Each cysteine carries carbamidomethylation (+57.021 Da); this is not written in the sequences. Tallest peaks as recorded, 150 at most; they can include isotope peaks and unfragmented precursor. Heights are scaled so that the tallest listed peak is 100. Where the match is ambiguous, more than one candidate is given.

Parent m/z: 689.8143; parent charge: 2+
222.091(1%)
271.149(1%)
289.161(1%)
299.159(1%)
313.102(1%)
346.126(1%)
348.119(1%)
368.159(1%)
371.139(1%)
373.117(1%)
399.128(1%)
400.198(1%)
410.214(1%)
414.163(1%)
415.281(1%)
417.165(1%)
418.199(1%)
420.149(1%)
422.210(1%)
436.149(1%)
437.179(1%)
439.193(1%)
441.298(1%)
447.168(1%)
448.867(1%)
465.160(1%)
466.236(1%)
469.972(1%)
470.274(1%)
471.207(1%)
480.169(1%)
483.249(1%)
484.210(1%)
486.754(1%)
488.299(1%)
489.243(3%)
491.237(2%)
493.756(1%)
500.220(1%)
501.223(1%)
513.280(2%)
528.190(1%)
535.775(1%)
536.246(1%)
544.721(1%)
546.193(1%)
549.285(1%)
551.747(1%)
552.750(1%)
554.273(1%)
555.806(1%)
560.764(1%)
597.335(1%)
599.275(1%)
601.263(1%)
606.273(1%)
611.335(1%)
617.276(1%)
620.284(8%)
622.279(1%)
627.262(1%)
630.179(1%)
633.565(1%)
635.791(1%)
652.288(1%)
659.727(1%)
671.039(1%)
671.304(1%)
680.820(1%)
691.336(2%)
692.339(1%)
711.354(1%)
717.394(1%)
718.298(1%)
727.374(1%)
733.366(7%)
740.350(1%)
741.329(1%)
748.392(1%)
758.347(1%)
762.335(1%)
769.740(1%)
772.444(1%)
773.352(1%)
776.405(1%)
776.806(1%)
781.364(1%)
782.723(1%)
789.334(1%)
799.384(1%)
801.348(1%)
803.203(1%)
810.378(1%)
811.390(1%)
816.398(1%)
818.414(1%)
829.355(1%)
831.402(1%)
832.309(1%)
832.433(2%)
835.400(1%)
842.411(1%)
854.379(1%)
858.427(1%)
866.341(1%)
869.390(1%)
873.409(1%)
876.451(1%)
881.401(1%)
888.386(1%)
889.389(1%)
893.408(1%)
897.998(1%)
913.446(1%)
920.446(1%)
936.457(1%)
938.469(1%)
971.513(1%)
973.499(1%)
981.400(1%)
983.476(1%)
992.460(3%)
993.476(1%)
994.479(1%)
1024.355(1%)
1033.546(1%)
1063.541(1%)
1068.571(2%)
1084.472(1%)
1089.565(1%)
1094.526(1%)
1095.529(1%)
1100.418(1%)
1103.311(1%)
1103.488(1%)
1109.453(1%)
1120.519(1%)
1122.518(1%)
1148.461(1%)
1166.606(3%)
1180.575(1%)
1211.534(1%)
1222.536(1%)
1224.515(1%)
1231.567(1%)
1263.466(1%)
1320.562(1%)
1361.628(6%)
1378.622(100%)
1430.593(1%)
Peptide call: EQQCVIMAENR as its M+1 isotope
Posterior probability: 90%
Mods: only the fixed ones
Theoretical neutral mass: 1376.6177 Da
Backbone bonds with an ion: 8 of 10
Residues the ladder does not order: E1-Q2, N10-R11
Annotated peaks: y2 (289.161) | y3 (418.199) | y4 (489.243) | y5 (620.284) | y6 (733.366) | y7 (832.433) | y8 (992.460) | y9 (1120.519) | y9++ (560.764) | b4 (546.193) | b6 (758.347) | y2-H2O (271.149) | y3-H2O (400.198) | y9-NH3 (1103.488) | y10-NH3 (1231.567) | b3-H2O (368.159) | b4-H2O (528.190) | b5-H2O (627.262) | b6-H2O (740.350) | b6-NH3 (741.329)

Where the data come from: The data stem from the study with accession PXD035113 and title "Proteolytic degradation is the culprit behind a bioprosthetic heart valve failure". The sample comes from Homo sapiens. Digested with trypsin. The experiment used maXis as its mass spectrometer.